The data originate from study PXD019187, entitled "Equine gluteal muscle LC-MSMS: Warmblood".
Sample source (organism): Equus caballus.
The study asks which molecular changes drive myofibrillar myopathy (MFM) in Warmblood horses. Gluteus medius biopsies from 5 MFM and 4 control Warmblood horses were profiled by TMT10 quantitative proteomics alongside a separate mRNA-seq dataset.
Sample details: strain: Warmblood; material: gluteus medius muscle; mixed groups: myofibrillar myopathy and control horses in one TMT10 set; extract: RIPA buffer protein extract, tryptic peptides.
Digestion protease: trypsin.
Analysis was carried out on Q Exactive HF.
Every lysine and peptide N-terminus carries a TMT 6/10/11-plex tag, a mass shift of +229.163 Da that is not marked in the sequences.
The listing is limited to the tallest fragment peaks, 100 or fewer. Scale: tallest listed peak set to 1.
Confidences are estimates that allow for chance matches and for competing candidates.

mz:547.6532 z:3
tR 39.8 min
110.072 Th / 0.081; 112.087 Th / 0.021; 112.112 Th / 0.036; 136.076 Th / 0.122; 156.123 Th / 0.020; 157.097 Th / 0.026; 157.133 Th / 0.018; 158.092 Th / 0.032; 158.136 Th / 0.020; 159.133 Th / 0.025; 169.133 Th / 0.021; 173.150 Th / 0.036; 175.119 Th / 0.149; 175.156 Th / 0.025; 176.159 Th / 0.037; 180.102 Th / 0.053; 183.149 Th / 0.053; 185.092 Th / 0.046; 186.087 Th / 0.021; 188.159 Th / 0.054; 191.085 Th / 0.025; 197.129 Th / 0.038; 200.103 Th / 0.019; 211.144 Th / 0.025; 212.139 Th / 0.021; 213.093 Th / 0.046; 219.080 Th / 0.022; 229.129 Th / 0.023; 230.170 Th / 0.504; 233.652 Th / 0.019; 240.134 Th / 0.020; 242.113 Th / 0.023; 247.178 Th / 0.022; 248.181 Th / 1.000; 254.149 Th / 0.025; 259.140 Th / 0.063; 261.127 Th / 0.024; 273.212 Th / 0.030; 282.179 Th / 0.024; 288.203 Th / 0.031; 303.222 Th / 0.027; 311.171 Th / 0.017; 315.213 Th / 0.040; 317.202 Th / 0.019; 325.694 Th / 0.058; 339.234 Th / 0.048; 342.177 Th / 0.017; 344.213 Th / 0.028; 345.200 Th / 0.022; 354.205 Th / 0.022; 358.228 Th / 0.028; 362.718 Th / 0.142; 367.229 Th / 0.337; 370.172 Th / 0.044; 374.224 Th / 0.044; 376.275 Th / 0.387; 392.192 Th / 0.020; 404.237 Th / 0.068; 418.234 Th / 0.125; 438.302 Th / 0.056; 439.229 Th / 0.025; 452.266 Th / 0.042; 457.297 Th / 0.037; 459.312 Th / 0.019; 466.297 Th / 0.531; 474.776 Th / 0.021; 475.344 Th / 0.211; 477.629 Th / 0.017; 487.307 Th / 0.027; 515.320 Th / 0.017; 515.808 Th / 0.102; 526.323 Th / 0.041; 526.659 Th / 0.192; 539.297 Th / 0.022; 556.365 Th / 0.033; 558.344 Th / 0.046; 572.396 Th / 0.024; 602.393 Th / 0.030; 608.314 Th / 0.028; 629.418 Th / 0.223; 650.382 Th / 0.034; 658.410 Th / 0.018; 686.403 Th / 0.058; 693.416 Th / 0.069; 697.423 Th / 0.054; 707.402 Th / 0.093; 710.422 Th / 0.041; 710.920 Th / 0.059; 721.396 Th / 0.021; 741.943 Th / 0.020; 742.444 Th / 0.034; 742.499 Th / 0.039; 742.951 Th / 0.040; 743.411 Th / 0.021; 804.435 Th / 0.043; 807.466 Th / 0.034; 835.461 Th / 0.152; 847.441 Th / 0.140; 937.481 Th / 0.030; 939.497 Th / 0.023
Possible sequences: {"HVPSGQIM[+15.9949]AVK": "99%"}
Modifications: oxidation on M8 | Monoisotopic mass: 1639.9485 Da | Precursor error: -6.6 ppm | Matched intensity: 45% | From protein: mitogen-activated protein kinase kinase (MAP2K6, A0A3Q2HTP6) | Protein positions: 100-110 | Organism: Equus caballus | Precursor neutral mass: 1639.938 Da | Residues whose order the peaks leave open: M8-A9
Marked peaks: H immonium at 110.072; tag ion at 230.170; b2(2+) at 233.652; internal PSG at 242.113; b3(2+) at 282.179; b4(2+) at 325.694; a1 at 339.234; b5-18(2+) at 345.200; b5(2+) at 354.205; b1 at 367.229; internal PSGQ at 370.172; y1 at 376.275; b6(2+) at 418.234; a2 at 438.302; b2 at 466.297; b7(2+) at 474.776; y2 at 475.344; prec-64(3+) at 526.323; y4-64 at 629.418; b4 at 650.382; y4 at 693.416; b5 at 707.402; y5-64 at 742.499; a6 at 807.466; b6 at 835.461